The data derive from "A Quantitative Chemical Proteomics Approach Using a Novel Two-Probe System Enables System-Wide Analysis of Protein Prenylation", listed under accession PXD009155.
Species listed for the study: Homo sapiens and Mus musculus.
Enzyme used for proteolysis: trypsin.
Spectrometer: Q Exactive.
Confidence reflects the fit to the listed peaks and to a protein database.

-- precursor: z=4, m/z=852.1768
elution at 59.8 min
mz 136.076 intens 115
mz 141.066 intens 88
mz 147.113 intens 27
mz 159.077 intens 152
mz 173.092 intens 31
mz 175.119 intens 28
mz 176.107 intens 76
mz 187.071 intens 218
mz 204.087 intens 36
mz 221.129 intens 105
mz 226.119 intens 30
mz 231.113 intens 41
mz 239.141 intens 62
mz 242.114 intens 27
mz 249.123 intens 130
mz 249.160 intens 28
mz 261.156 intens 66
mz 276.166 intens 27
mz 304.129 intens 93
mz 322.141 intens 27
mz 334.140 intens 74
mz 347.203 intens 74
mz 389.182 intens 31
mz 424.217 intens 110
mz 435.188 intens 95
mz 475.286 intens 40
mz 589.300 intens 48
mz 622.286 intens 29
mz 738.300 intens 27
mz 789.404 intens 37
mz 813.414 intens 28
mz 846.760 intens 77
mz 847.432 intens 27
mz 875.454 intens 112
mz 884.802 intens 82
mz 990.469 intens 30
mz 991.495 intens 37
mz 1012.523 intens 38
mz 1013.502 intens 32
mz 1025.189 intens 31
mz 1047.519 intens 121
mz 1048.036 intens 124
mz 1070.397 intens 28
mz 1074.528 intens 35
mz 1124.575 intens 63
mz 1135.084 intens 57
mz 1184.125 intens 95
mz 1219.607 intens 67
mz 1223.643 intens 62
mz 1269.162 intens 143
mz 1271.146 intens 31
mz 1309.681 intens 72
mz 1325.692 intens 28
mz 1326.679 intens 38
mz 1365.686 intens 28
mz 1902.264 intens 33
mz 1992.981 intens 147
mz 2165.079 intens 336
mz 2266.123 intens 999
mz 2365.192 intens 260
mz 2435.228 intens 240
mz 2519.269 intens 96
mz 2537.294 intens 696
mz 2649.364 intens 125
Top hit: GEFTGTYITAVTATSN[-17.0265]EIKESPLHGTQNTINK
Certainty: fair, 65%
Runners-up: none found
Observed mass: 3404.678 Da
Peak labels:
imm(Y) 136.076
y1 147.113
a2 159.077
int. TA 173.092
b2 187.071
int. FT-CO 221.129
int. FT-H2O 231.113
int. FT 249.123
y2 261.156
int. GTY-H2O 304.129
int. GTY 322.141
b3 334.140
b4 435.188
y4 475.286
b7-H2O 738.300
y8 875.454
y9 1012.523
y19++ 1047.519
y20-NH3++ 1074.528
y21-H2O++ 1124.575
y24++ 1269.162
y12 1309.681
y25++ 1325.692
y18 1992.981
y20 2165.079
y21 2266.123
y22 2365.192
y24-H2O 2519.269
y24 2537.294